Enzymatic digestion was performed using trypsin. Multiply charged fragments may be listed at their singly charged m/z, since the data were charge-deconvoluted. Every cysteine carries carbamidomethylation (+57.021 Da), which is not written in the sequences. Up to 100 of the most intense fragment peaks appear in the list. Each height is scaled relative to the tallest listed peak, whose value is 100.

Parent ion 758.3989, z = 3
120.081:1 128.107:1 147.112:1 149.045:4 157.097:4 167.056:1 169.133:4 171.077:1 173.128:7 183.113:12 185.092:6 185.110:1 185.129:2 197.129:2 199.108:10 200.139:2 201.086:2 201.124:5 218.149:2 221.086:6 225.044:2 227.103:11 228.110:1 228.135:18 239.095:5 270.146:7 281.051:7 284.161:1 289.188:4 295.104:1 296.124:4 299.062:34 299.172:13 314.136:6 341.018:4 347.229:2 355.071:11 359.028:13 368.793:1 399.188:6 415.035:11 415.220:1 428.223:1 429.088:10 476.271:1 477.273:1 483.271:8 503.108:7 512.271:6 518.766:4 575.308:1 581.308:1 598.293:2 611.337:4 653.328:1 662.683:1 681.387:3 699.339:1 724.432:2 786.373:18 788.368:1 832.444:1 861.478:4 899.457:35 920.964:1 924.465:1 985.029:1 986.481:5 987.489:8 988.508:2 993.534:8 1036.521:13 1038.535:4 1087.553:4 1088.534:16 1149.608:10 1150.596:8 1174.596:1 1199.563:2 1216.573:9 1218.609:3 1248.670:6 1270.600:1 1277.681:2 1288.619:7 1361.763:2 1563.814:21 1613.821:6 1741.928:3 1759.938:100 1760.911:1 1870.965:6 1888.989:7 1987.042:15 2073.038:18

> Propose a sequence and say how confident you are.
  VTSPEPVSDLVLHISTDGHAAK 99%

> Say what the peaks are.
147.112 -> y1+ +K, 218.149 -> y2+ +A, 289.188 -> y3+ +A, 483.271 -> y5+ +GH, 598.293 -> y6+ +D, 699.339 -> y7+ +T, 786.373 -> y8+ +S, 899.457 -> y9+ +I, 1036.521 -> y10+ +H, 518.766 -> y10++, 1149.608 -> y11+ +L, 575.308 -> y11++, 1248.670 -> y12+ +V, 1361.763 -> y13+ +L, 681.387 -> y13++, 1563.814 -> y15+ +SD, 1759.938 -> y17+ +PV, 1888.989 -> y18+ +E, 993.534 -> y19++ +P, 662.683 -> y19+++, 2073.038 -> y20+ +S, 1087.553 -> y21++ +T, 201.124 -> b2+ +VT, 924.465 -> b18++, 200.139 -> y2-H2O+, 1741.928 -> y17-H2O+, 1870.965 -> y18-H2O+, 183.113 -> b2-H2O+, 270.146 -> b3-H2O+, 173.128 -> a2+, 157.097 -> internal-SP-CO, 169.133 -> internal-PV-CO, 185.092 -> internal-SP, 197.129 -> internal-PV, 199.108 -> internal-PE-CO, 227.103 -> internal-PE, 284.161 -> internal-PVS, 296.124 -> internal-SPE-H2O, 314.136 -> internal-SPE, 399.188 -> internal-PVSD, 415.220 -> internal-VSDL, 512.271 -> internal-PVSDL, 611.337 -> internal-PVSDLV